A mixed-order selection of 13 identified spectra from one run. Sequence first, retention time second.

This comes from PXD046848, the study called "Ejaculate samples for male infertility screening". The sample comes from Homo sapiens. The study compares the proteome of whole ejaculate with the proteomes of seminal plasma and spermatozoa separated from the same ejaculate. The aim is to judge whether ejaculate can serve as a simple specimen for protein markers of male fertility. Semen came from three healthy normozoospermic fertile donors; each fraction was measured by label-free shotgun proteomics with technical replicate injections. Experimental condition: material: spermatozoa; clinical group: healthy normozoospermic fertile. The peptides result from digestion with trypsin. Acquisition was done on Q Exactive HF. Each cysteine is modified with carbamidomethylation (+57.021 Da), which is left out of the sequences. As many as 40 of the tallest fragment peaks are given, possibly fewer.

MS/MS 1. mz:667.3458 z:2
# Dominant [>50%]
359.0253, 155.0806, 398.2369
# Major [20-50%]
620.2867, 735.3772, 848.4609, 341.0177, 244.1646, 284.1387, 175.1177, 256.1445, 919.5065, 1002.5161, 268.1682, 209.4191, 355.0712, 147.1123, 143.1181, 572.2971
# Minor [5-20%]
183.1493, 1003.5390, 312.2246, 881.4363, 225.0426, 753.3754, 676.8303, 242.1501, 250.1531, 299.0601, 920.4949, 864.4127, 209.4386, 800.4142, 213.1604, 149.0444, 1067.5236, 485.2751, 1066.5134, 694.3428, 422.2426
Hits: {"GPIM[+15.9949]ALYSSPGPK": "confident, 99%"}
Ion assignments: 147.11 is y1; 244.16 is y2; 398.24 is y4; 485.28 is y5; 572.30 is y6; 735.38 is y7; 848.46 is y8; 919.51 is y9; 1066.51 is y10; 155.08 is b2; 268.17 is b3; 1002.52 is y10-64; 250.15 is b3-18; 1067.52 is y10 isotope
Retention time: 29.2 min

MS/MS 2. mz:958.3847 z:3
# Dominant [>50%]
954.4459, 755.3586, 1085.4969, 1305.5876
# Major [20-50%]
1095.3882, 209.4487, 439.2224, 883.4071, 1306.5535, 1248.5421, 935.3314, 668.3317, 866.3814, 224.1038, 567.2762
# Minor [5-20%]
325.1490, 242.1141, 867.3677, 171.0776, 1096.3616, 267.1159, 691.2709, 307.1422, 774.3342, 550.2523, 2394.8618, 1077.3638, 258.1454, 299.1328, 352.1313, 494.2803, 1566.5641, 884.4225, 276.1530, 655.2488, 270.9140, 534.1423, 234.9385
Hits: {"GKDTCEEDCPGSTMGYMAQSTQYEK": "confident, 99%"}
Ion assignments: 276.15 is y2; 439.22 is y3; 567.28 is y4; 668.33 is y5; 755.36 is y6; 883.41 is y7; 954.45 is y8; 1085.50 is y9; 1248.54 is y10; 1305.59 is y11; 691.27 is b6; 935.33 is b8; 1095.39 is b9; 258.15 is y2-18; 550.25 is y4-17; 866.38 is y7-17; 1077.36 is b9-18; 224.10 is int(PGS-18); 242.11 is int(PGS); 352.13 is int(MGY)
Retention time: 24.4 min

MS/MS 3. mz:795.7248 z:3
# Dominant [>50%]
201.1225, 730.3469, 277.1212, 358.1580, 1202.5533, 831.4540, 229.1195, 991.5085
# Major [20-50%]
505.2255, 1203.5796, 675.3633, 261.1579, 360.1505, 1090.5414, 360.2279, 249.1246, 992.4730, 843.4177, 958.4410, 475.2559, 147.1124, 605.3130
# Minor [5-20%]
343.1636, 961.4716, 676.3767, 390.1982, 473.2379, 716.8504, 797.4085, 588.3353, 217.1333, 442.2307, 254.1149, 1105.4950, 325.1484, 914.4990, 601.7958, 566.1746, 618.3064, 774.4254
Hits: {"DIEFIYTAPSSAVCGVSLDVGGK": "confident, 99%"}
Ion assignments: 147.11 is y1; 261.16 is y3; 360.23 is y4; 475.26 is y5; 588.34 is y6; 675.36 is y7; 774.43 is y8; 831.45 is y9; 1090.54 is y11; 716.85 is y15^2; 229.12 is b2; 358.16 is b3; 505.23 is b4; 618.31 is b5; 201.12 is a2; 390.20 is int(IEF); 442.23 is int(PSSAV)
Retention time: 63.0 min

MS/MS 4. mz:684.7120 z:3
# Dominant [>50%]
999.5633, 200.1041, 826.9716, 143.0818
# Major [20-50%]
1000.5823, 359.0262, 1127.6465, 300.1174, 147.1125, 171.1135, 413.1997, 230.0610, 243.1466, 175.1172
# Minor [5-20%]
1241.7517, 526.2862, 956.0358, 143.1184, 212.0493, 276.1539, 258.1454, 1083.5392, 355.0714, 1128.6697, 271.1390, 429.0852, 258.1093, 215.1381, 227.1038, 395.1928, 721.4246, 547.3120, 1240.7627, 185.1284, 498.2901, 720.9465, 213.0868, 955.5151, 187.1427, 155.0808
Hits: {"AAGAEPDSILKPELLSAIEK": "confident, 99%"}
Ion assignments: 147.11 is y1; 276.15 is y2; 547.31 is y5; 999.56 is y9; 1127.65 is y10; 1240.76 is y11; 720.95 is y13^2; 826.97 is y15^2; 955.52 is y18^2; 143.08 is b2; 200.10 is b3; 271.14 is b4; 258.15 is y2-18; 243.15 is a4; 185.13 is int(AI); 213.09 is int(PD); 227.10 is int(EP); 258.11 is int(GAE); 300.12 is int(PDS); 413.20 is int(PDSI); 526.29 is int(PDSIL)
Retention time: 56.8 min

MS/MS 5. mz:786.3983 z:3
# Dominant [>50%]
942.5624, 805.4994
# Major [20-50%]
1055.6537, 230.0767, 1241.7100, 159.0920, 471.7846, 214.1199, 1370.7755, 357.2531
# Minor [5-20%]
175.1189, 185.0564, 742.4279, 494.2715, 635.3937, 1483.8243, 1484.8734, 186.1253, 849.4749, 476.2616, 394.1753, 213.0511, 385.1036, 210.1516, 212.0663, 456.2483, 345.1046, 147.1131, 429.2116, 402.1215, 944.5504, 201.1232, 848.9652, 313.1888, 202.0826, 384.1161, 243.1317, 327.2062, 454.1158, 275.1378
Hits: {"DNDGCVNVLEWIHGLSLFLR": "confident, 99%"}
Ion assignments: 175.12 is y1; 635.39 is y5; 805.50 is y7; 942.56 is y8; 471.78 is y8^2; 1055.65 is y9; 1241.71 is y10; 1370.78 is y11; 1483.82 is y12; 742.43 is y12^2; 848.97 is y14^2; 230.08 is b2; 345.10 is b3; 402.12 is b4; 212.07 is b2-18; 213.05 is b2-17; 384.12 is b4-18; 385.10 is b4-17; 202.08 is a2; 186.13 is int(VN-28); 201.12 is int(LS); 214.12 is int(VN); 313.19 is int(VNV); 327.21 is int(NVL); 429.21 is int(LEW); 456.25 is int(NVLE); 159.09 is imm W
Retention time: 80.5 min

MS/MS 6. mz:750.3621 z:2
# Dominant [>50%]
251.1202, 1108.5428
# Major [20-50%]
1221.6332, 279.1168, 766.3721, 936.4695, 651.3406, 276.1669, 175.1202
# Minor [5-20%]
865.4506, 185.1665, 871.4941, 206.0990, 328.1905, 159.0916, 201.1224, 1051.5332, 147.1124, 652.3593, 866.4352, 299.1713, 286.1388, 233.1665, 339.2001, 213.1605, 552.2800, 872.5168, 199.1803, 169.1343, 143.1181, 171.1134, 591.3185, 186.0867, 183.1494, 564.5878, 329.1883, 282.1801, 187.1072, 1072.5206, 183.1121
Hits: {"MFLGDAVDVFETR": "confident, 99%"}
Ion assignments: 175.12 is y1; 276.17 is y2; 552.28 is y4; 651.34 is y5; 766.37 is y6; 865.45 is y7; 936.47 is y8; 1108.54 is y10; 1221.63 is y11; 279.12 is b2; 251.12 is a2; 143.12 is int(LG-28); 171.11 is int(LG); 286.14 is int(LGD)
Retention time: 61.9 min

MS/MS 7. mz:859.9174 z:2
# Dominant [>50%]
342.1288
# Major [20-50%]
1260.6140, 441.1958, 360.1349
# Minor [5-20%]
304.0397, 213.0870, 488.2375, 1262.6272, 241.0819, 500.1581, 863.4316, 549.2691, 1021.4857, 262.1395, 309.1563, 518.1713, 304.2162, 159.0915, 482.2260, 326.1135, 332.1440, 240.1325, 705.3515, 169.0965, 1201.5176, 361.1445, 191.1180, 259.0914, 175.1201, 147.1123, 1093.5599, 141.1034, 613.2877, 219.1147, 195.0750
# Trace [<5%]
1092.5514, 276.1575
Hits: {"[+42.0106]-SETVPAASASAGVAAMEK": "confident, 99%"}
Ion assignments: 147.11 is y1; 276.16 is y2; 549.27 is y5; 705.35 is y7; 863.43 is y9; 1021.49 is y11; 1092.55 is y12; 1260.61 is y14; 259.09 is b2; 360.13 is b3; 241.08 is b2-18; 342.13 is b3-18; 441.20 is b4-18; 332.14 is a3; 141.10 is int(PA-28); 169.10 is int(PA); 240.13 is int(PAA); 1093.56 is y12 isotope
Retention time: 35.2 min

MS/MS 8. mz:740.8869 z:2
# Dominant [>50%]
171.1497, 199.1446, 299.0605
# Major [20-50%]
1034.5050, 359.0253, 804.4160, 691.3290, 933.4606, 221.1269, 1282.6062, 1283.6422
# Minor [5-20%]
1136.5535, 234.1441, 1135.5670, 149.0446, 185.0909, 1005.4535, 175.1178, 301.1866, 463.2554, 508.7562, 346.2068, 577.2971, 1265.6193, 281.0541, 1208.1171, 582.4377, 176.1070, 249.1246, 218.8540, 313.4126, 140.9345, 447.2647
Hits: {"VVFTTEINNQTSK": "confident, 99%"}
Ion assignments: 234.14 is y2; 463.26 is y4; 577.30 is y5; 691.33 is y6; 804.42 is y7; 933.46 is y8; 1034.51 is y9; 1135.57 is y10; 1282.61 is y11; 199.14 is b2; 346.21 is b3; 447.26 is b4; 508.76 is y9-18^2; 1265.62 is y11-17; 171.15 is a2; 221.13 is int(FT-28); 249.12 is int(FT)
Retention time: 25.5 min

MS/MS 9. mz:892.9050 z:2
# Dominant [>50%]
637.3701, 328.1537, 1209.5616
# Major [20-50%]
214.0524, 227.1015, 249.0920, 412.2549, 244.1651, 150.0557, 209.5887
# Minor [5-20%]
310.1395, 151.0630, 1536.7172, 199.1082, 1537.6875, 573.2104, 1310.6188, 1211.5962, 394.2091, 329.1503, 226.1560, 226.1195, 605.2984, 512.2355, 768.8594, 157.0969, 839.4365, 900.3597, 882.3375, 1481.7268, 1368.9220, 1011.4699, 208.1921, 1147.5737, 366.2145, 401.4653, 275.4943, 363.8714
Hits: {"TM[+15.9949]PETPTGDSDPQPAPK": "confident, 99%"}
Ion assignments: 244.17 is y2; 412.25 is y4; 637.37 is y6; 839.44 is y8; 1011.47 is y10; 1209.56 is y12; 605.30 is y12^2; 1310.62 is y13; 1536.72 is y15; 768.86 is y15^2; 249.09 is b2; 226.16 is y2-18; 512.24 is b5-64; 199.11 is int(TP); 226.12 is int(PQ); 227.10 is int(PE); 394.21 is int(PQPA); 573.21 is int(PTGDSD)
Retention time: 11.3 min

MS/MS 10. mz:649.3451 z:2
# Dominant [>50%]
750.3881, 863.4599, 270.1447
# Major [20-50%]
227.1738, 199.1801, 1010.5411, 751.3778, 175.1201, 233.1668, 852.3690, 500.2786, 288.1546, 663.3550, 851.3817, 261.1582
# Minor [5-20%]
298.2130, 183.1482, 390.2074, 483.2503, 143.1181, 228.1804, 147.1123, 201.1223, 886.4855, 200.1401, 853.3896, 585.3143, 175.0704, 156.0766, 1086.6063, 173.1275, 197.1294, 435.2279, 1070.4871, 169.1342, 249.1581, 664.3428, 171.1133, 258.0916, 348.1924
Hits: {"SSLFISYPVER": "confident, 99%"}
Ion assignments: 175.12 is y1; 500.28 is y4; 663.36 is y5; 750.39 is y6; 863.46 is y7; 1010.54 is y8; 175.07 is b2; 288.15 is b3; 435.23 is b4; 483.25 is y4-17; 270.14 is b3-18; 169.13 is int(PV-28); 197.13 is int(PV); 348.19 is int(SLF)
Retention time: 44.6 min

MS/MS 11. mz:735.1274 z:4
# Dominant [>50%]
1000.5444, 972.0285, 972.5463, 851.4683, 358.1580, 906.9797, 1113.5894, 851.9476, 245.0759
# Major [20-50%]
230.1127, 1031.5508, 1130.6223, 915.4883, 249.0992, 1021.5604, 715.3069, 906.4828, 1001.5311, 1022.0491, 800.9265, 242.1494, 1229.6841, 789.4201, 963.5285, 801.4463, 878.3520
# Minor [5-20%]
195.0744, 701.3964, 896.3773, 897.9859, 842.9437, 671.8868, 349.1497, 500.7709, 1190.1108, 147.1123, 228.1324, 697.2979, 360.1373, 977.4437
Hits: {"TQGGSQSSYVLQTEELVVNKQQRETK": "confident, 99%"}
Ion assignments: 147.11 is y1; 789.42 is y6; 1031.55 is y8; 1130.62 is y9; 1229.68 is y10; 671.89 is y11^2; 800.93 is y13^2; 851.47 is y14^2; 915.49 is y15^2; 972.03 is y16^2; 1021.56 is y17^2; 1190.11 is y20^2; 230.11 is b2; 896.38 is b9; 1113.59 is y9-17; 842.94 is y14-17^2; 906.48 is y15-18^2; 906.98 is y15-17^2; 963.53 is y16-17^2; 715.31 is b8-18; 878.35 is b9-18; 977.44 is b10-18; 242.15 is int(LQ); 360.14 is int(TEE)
Retention time: 34.7 min

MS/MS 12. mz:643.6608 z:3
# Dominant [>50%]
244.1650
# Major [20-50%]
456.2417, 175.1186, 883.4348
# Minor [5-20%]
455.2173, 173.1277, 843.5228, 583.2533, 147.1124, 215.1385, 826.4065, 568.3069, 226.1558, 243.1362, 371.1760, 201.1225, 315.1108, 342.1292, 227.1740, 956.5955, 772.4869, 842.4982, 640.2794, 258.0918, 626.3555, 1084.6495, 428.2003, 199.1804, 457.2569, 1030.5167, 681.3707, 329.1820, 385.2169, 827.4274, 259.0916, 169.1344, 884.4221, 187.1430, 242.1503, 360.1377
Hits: {"EETLLLEAFGPCLPDPK": "confident, 99%"}
Ion assignments: 147.11 is y1; 244.17 is y2; 456.24 is y4; 826.41 is y7; 883.43 is y8; 1030.52 is y9; 259.09 is b2; 360.14 is b3; 226.16 is y2-18; 827.43 is y15-17^2; 342.13 is b3-18; 455.22 is b4-18; 568.31 is b5-18; 681.37 is b6-18; 187.14 is int(TL-28); 199.18 is int(LL-28); 215.14 is int(TL); 227.17 is int(LL); 258.09 is int(PC); 315.11 is int(GPC); 371.18 is int(PCL); 583.25 is int(PCLPD)
Retention time: 68.5 min

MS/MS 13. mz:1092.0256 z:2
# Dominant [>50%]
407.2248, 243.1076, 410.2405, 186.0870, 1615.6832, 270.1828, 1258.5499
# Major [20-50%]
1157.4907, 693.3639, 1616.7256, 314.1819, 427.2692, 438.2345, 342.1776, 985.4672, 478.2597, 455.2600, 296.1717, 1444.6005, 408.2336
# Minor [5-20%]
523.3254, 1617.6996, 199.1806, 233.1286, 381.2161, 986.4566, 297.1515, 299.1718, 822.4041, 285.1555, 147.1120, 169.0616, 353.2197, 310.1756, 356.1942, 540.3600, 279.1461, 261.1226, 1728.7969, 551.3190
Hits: {"GQGVLIGNWTGDYEGGTAPYK": "confident, 99%"}
Ion assignments: 147.11 is y1; 310.18 is y2; 407.22 is y3; 478.26 is y4; 693.36 is y7; 822.40 is y8; 985.47 is y9; 1157.49 is y11; 1258.55 is y12; 1615.68 is y15; 1728.80 is y16; 186.09 is b2; 243.11 is b3; 342.18 is b4; 455.26 is b5; 169.06 is b2-17; 438.23 is b5-17; 551.32 is b6-17; 314.18 is a4; 233.13 is int(PY-28); 261.12 is int(PY); 270.18 is int(GVL); 285.16 is int(QGV)
Retention time: 47.8 min